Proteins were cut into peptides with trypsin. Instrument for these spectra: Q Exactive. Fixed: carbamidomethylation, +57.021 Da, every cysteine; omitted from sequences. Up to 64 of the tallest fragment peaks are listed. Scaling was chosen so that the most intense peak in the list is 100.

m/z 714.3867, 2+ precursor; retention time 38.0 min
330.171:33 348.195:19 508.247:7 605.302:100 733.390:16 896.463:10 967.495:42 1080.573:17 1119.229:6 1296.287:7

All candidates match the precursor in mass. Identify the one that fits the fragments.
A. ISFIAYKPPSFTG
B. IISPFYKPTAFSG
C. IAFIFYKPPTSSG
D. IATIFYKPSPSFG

Answer: A, ISFIAYKPPSFTG. Count of matched b and y ions: 7 for A, 0 for B, 0 for C and 0 for D.

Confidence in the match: 99%
Assignments: 348.20 [b3], 508.25 [y5], 605.30 [y6], 733.39 [y7], 896.46 [y8], 967.50 [y9], 1080.57 [y10]